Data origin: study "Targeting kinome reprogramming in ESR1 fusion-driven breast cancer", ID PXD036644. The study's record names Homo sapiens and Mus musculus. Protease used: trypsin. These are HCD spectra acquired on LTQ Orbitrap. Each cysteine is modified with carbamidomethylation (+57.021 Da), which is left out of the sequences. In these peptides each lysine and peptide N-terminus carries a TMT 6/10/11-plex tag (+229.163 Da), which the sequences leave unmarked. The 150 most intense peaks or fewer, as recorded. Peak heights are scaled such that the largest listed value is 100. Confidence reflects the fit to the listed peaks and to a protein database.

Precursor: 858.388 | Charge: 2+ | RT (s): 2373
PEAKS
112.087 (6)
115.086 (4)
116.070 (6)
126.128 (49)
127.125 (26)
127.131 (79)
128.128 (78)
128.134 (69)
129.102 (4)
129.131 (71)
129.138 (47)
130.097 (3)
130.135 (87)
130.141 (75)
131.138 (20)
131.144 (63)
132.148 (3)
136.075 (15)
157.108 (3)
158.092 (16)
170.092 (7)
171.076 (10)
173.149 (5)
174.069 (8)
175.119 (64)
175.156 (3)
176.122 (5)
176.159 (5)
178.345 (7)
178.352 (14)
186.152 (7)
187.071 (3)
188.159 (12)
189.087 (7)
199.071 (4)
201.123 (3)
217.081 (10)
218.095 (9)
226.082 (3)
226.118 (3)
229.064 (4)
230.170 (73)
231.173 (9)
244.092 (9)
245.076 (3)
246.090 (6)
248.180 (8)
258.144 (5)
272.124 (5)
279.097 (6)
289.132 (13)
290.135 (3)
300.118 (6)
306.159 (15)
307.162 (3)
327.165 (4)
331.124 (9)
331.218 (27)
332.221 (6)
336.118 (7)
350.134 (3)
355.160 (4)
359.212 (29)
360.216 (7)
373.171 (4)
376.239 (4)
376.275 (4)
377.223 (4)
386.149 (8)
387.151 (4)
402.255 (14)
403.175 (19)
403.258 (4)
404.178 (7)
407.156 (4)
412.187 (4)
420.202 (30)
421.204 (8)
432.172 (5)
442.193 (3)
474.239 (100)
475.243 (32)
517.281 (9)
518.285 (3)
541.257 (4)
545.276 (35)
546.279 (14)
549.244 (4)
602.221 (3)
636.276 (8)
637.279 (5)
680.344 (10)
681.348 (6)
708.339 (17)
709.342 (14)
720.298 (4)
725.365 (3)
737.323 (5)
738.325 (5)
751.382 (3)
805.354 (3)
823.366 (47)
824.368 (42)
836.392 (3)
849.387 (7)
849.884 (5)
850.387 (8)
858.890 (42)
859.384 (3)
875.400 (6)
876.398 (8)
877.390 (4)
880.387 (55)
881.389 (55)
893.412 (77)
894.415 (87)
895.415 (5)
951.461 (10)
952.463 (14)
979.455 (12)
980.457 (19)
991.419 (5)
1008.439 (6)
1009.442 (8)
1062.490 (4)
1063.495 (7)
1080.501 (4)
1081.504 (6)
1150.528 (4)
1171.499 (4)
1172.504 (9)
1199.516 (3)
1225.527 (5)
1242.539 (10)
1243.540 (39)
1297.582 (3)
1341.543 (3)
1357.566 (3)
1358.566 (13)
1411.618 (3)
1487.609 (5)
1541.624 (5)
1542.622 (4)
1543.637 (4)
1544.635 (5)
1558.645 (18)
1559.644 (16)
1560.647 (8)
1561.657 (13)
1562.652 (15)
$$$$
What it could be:
* EDAYDGVTSENMR	0.99
Matched intensity: 80%; Backbone bonds with an ion: 12 of 12; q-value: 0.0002; Organism: Homo sapiens; Neutral mass: 1714.761 Da; Stretches of unproven order: none
Peaks accounted for: b2 474.239 | y8 iso1 894.415 | reporter ion 130.135 | reporter ion 127.131 | reporter ion 128.128 | y8 893.412 | reporter ion 130.141 | cleaved tag 230.170 | reporter ion 129.131 | reporter ion 128.134 | y1 175.119 | reporter ion 131.144 | b6 iso1 881.389 | b6 880.387 | reporter ion 126.128 | b5 823.366 | reporter ion 129.138 | b5 iso1 824.368 | b3 545.276 | b2 iso1 475.243 | y3 420.202 | b1 359.212 | a1 331.218 | reporter ion 127.125 | reporter ion 131.138 | y3-NH3 403.175 | b4 708.339 | y1-NH3 158.092 | y2 306.159 | imm Y 136.075 | b3 iso1 546.279 | b4 iso1 709.342 | y2-NH3 289.132 | b7 979.455 | a7 951.461 | y11 1242.539 | int TS-H2O 171.076 | a4 680.344 | int SE 217.081 | int EN 244.092 | a3 517.281 | int SEN 331.124 | cleaved tag iso1 231.173 | int NM-CO 218.095 | y5 636.276 | prec-H2O++ iso2 850.387 | y3 iso1 421.204 | y3-NH3 iso1 404.178 | int YDG 336.118 | int TS 189.087 | b1 iso1 360.216 | prec-H2O++ 849.387 | int YD 279.097 | y8-H2O 875.400 | a4 iso1 681.348 | a1 iso1 332.221 | imm R-NH3 112.087 | int NM 246.090 | y9 1008.439 | b8 iso1 1081.504 | y6 737.323 | int GVT 258.144 | int TSEN 432.172 | int DGV 272.124 | y6 iso1 738.325 | prec-H2O++ iso1 849.884 | y5 iso1 637.279 | y8 iso2 895.415 | y1 iso1 176.122 | y9-NH3 991.419 | y4 549.244 | y10 1171.499 | b8 1080.501 | int DGVT 373.171 | b8-H2O 1062.490 | y6-NH3 720.298 | int SE-H2O 199.071 | int AYDG 407.156 | reporter ion iso1 132.148 | int DA 187.071 | int EN-H2O 226.082 | int DAY 350.134 | int VT 201.123 | y12 1357.566 | y7 836.392 | y2-NH3 iso1 290.135 | a3 iso1 518.285 | y2 iso1 307.162 | b5-H2O 805.354 | y1-H2O 157.108